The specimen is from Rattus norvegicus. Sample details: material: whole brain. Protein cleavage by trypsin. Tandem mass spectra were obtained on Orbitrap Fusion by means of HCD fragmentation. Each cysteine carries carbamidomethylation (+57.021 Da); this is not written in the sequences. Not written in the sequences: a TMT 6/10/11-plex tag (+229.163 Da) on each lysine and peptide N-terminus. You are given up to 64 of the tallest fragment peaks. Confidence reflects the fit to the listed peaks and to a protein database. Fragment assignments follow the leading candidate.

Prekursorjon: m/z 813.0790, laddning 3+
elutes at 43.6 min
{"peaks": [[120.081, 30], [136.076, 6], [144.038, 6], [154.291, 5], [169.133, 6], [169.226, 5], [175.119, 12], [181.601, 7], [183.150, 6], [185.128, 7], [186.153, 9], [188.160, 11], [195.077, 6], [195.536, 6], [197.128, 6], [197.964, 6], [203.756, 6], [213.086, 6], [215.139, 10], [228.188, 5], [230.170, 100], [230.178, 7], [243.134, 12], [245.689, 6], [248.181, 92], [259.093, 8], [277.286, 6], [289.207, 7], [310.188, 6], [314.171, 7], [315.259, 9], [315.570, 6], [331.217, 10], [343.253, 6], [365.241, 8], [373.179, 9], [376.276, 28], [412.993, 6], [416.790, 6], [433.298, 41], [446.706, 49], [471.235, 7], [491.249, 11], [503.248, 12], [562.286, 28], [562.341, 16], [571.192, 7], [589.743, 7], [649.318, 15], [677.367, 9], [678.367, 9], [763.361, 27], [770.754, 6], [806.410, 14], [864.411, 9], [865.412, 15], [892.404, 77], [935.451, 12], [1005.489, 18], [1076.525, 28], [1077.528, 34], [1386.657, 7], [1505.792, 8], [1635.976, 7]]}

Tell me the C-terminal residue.
Lysine, written K.

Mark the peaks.
376.276,y1+
433.298,y2+
562.341,y3+
677.367,y4+
806.410,y5+
935.451,y6+
331.217,b1+
491.249,b2+
562.286,b3+
649.318,b4+
763.361,b5+
892.404,b6+
1005.489,b7+
1076.525,b8+
864.411,a6+
314.171,internal-ELA
230.170,tag ion
1077.528,b8+ 13C

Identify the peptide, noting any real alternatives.
TCASNELALAELEEDEGK
Reliability: almost certain, 99%

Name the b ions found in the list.
b1, b2, b3, b4, b5, b6, b7 and b8.

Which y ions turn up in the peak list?
y1, y2, y3, y4, y5 and y6.

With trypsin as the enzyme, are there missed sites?
There are none.

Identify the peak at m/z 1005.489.
For m/z 1005.489, the assignment is b7+: the first 7 residues (TCASNEL), charge 1+.